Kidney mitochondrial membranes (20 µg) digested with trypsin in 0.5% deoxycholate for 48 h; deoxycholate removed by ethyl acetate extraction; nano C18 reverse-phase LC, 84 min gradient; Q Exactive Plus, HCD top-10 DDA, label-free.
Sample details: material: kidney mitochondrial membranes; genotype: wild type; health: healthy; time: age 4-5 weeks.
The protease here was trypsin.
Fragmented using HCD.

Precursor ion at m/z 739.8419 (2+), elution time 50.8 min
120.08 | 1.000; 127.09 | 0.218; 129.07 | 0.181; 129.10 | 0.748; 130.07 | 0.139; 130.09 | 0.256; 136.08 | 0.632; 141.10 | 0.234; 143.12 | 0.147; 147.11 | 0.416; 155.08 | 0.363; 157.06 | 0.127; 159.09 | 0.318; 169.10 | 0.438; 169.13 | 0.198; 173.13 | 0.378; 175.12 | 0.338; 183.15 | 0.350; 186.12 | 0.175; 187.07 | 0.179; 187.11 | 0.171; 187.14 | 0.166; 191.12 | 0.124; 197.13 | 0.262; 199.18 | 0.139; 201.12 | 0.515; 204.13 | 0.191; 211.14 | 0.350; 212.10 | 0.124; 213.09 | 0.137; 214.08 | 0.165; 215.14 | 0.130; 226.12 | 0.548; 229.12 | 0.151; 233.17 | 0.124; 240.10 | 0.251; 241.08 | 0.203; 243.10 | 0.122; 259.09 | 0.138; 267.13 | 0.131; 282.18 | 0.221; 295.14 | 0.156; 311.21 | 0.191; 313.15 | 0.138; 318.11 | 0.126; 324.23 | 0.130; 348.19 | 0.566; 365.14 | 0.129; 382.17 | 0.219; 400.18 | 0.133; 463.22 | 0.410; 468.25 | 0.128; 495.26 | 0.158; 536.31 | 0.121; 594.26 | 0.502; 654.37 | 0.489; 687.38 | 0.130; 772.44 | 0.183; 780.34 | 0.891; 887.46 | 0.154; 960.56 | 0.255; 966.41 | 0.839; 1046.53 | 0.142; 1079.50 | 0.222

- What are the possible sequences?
  SSGPALWWMN[Deamidated]GSGK (0.99)

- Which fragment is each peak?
  129.10 y1-H2O, 130.09 y1-NH3, 147.11 y1, 157.06 b2-H2O, 159.09 immonium W, 186.12 y2-H2O, 187.11 y2-NH3, 204.13 y2, 214.08 b3-H2O, 226.12 internal GPA, 282.18 internal PAL, 313.15 internal SGPA, 348.19 y4, 382.17 b5-H2O, 400.18 b5, 463.22 y5, 495.26 b6-H2O, 594.26 y6, 780.34 y7, 966.41 y8, 1079.50 y9